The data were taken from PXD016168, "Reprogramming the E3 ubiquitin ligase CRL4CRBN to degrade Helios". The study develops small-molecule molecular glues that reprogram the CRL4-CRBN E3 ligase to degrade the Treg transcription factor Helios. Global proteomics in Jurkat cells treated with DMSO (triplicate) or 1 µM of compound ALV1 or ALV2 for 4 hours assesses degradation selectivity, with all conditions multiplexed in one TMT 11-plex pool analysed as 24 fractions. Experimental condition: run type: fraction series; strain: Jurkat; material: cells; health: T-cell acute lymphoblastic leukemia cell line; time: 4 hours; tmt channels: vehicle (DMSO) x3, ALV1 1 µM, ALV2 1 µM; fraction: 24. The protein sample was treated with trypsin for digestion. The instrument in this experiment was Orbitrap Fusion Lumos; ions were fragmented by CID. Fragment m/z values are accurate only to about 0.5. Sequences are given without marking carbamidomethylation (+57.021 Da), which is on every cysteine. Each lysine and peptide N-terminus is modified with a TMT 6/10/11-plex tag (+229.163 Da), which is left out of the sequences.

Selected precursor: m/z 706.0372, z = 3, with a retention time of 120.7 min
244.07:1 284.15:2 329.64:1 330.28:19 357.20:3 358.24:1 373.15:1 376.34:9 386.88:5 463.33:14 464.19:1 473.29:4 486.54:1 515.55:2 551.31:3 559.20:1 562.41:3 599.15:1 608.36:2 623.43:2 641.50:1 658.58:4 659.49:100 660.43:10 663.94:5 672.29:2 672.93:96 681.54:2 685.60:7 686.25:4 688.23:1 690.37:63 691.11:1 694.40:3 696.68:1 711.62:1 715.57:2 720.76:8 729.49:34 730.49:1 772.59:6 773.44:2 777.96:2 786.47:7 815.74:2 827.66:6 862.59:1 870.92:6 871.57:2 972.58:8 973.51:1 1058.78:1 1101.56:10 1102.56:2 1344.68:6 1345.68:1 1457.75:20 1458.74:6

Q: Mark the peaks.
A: y(1) 376.34; y(2) 463.33; y(3) 562.41; y(4) 659.49; y(5) 772.59; y(5)++ 386.88; b(2) 473.29; b(5) 786.47; b(6) 972.58; b(7) 1101.56; b(7)++ 551.31; b(8)++ 608.36; b(9) 1344.68; b(9)++ 672.93; b(10) 1457.75; b(10)++ 729.49; b(12)++ 827.66; b(9)-H2O++ 663.94; a(1) or y(4)++ 330.28; b(10)-H2O++ or b(10)-NH3++ 720.76; y(2) isotope 464.19; y(4) isotope 660.43; y(5) isotope 773.44; b(6) isotope 973.51; b(7) isotope 1102.56; b(9) isotope 1345.68; b(10) isotope 1458.74

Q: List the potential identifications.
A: QDPDTWENELPVSK (prob. 99%)

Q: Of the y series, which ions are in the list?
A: y1, y2, y3, y4 and y5.